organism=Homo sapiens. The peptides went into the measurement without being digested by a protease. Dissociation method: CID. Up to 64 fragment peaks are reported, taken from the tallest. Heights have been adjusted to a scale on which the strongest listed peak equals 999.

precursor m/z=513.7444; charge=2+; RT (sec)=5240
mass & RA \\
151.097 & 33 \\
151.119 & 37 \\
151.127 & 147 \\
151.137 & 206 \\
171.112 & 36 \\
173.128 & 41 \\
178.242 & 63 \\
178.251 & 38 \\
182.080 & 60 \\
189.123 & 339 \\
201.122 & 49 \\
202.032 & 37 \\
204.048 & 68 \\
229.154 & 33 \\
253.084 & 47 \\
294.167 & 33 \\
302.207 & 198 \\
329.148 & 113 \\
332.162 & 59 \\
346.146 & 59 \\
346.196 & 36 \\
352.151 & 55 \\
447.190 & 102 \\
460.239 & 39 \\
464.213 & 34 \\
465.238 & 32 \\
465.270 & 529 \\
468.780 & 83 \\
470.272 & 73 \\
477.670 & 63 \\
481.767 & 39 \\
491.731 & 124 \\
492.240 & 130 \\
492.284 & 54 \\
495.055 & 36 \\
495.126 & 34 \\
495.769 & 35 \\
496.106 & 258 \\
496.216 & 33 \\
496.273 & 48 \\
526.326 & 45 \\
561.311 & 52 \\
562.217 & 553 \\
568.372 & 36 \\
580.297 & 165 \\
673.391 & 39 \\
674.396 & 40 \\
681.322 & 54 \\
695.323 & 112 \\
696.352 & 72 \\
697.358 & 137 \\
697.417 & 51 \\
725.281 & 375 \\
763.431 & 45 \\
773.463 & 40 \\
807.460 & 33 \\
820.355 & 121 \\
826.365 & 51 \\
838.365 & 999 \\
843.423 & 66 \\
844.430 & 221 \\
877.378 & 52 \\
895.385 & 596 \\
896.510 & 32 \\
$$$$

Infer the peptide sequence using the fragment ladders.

At charge 2+, a precursor m/z of 513.7444 gives a neutral mass of 1025.474 Da.

With water plus a proton (19.018) as the starting point, the y ladder from the C-terminus reads:
y2 189.123: +170.105 = a gap consistent with A + V, or G + L/I
y3 302.207: +113.084 = L/I
y4 465.270: +163.063 = Y
y5 580.297: +115.027 = D
y6 695.323: +115.026 = D
y7 826.365: +131.042 = M
Gap between the last y ion and the whole peptide (MH+): 200.12 = a gap consistent with L/I + S, or T + V

b ladder from the N-terminus, baseline proton = 1.007:
b2 201.122: +200.115 = a gap consistent with L/I + S, or T + V
b3 332.162: +131.040 = M
b4 447.190: +115.028 = D
b5 562.217: +115.027 = D
b6 725.281: +163.064 = Y
b7 838.365: +113.084 = L/I
b8 895.385: +57.020 = G
Beyond the last b ion, up to the whole peptide (MH+, less water): 113.09 = L/I

Reading, N- to C-terminus: (200.115 Da)MDDYLGL (unresolved stretches are given as masses). I and L are not distinguished.

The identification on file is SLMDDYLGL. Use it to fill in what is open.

SL weighs 200.116, for the gap of 200.115.
The whole peptide comes to 1025.474 Da, against 1025.474 measured.

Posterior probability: 99%
Peak identities:
  189.123 y2
  302.207 y3
  465.270 y4
  580.297 y5
  695.323 y6
  826.365 y7
  201.122 b2
  332.162 b3
  447.190 b4
  562.217 b5
  725.281 b6
  838.365 b7
  895.385 b8
  171.112 y2-H2O
  820.355 b7-H2O
  877.378 b8-H2O
  173.128 a2